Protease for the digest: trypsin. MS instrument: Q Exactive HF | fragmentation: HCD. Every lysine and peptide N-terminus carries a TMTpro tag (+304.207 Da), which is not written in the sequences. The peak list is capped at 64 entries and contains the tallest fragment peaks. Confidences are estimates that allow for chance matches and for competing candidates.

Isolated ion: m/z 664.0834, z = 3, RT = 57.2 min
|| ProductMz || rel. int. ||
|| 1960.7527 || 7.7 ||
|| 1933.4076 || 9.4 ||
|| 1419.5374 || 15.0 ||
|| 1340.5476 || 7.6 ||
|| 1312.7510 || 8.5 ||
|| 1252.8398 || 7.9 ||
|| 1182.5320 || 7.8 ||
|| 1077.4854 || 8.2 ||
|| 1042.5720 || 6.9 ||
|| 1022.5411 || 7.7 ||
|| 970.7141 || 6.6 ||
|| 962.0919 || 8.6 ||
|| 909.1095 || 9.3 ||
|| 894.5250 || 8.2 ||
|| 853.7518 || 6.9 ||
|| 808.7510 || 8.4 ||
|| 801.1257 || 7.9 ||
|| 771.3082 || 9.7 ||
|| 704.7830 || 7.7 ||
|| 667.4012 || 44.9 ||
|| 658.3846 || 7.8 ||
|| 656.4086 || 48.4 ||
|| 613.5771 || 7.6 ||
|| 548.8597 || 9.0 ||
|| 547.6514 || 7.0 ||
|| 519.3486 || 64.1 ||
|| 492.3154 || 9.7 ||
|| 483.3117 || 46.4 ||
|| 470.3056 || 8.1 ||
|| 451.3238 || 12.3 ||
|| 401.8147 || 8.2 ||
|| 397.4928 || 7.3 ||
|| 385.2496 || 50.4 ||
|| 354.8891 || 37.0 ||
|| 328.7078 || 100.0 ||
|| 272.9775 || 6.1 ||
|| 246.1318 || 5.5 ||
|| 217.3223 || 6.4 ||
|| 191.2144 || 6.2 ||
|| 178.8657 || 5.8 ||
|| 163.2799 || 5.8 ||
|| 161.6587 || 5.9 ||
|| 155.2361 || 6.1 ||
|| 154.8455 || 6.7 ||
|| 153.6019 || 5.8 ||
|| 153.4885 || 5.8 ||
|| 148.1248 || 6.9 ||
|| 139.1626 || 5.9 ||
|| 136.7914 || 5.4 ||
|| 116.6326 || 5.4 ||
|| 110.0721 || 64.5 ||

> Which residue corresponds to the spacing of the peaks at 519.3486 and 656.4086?
A residue mass of 137.0589, that of histidine (H), matches the observed gap of 137.0600.

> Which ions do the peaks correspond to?
451.32: y1; 667.40: y3; 894.53: y5; 519.35: b2; 656.41: b3; 328.71: b3^2; 385.25: b4^2; 492.32: b6^2; 548.86: b7^2; 483.31: b6-H2O^2; 110.07: immonium H

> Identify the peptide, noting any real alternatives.
TLHLLTLNLSEK [99%]